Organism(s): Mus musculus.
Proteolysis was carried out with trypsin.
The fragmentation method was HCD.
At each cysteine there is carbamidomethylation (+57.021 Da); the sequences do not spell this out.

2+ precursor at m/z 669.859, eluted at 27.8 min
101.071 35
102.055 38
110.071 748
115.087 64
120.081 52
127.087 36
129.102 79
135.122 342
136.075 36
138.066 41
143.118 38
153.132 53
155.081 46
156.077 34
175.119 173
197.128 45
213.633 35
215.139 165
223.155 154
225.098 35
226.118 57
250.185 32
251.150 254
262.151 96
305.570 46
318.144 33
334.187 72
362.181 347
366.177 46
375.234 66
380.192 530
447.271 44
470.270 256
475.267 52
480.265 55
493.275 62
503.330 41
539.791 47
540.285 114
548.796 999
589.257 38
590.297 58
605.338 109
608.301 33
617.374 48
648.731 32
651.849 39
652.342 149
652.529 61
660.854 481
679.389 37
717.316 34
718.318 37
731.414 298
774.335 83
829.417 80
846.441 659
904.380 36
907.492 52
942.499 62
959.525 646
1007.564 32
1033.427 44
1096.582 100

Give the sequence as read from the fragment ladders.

The precursor sits at m/z 669.859 with charge 2+, so the neutral mass is 1337.703 Da.

y ions, from the C-terminus, starting at water plus a proton (19.018):
y1 175.119: +156.101 = R
y2 262.151: +87.032 = S
y3 375.234: +113.083 = L/I
y4 503.330: +128.096 = K
y5 617.374: +114.044 = N
y6 731.414: +114.040 = N
y7 846.441: +115.027 = D
y8 959.525: +113.084 = L/I
y9 1096.582: +137.057 = H
From the final y ion to the whole peptide (MH+): 242.13 = a gap, perhaps E + L/I, or K + N

b ladder from the N-terminus, baseline proton = 1.007:
b(n) 380.192: +379.185 = an unread stretch
b(n) 493.275: +113.083 = L/I
b(n) 608.301: +115.026 = D

That gives {242.13}HLDNNKLSR; these steps do not settle the rest. Each L may be isoleucine.

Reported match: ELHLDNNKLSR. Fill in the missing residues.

242.13 Da is EL, whose residues add up to 242.127.
The peptide's calculated mass is 1337.705 Da.

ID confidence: secure
Matched peaks: y(9)++ = 548.796, imm(H) = 110.071, y(7) = 846.441, y(8) = 959.525, b(3) = 380.192, parent-H2O++ = 660.854, b(3)-H2O = 362.181, y(6) = 731.414, int. NNKL = 470.270, int. LH = 251.150, y(1) = 175.119, a(2) = 215.139, int. LH-CO = 223.155, y(9)-NH3++ = 540.285, y(10)++ = 605.338, y(9) = 1096.582, y(2) = 262.151, y(7)-NH3 = 829.417, y(3) = 375.234, b(4) = 493.275, y(8)-NH3 = 942.499, b(5)-H2O = 590.297, y(8)++ = 480.265, b(4)-H2O = 475.267, y(5) = 617.374, y(9)-H2O++ = 539.791, int. HLD = 366.177, y(4) = 503.330, a(1) = 102.055, b(5) = 608.301